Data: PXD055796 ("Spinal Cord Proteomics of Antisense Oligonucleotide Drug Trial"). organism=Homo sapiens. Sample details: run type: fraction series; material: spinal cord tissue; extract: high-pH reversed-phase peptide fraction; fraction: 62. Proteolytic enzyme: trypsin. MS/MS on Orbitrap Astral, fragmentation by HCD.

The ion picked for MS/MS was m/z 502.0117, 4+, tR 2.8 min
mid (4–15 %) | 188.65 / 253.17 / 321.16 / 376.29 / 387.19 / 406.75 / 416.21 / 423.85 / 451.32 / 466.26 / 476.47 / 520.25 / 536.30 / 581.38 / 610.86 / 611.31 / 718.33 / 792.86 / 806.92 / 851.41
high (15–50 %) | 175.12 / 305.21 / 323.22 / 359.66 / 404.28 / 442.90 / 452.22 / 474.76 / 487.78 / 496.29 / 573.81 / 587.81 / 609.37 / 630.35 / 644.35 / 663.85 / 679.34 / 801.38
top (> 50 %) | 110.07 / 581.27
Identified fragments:
- 110.07: imm H
- 581.27: y4
- 587.81: b7(2+)
- 442.90: y10(3+)
- 679.34: b3
- 452.22: y3
- 801.38: y12(2+)
- 663.85: y10(2+)
- 644.35: b8(2+)
- 359.66: y5(2+)
- 496.29: int. IRPE
- 305.21: whole tag
- 404.28: b1
- 474.76: b5(2+)
- 175.12: y1
- 792.86: y12-NH3(2+)
- 718.33: y5
- 416.21: y6(2+)
- 376.29: a1
- 520.25: y8-H2O(2+)
- 321.16: y2-NH3
- 466.26: b5-NH3(2+)
Sequence: [+304.2071]-VC[+57.0215]DIRPEIHENYR
Estimated confidence: 99%
Error: +0.3 ppm
Intensity explained: 72%
Protein's organism: Homo sapiens
Residues the ladder does not order: C2-D3, I4-R5, P6-E7, N11-Y12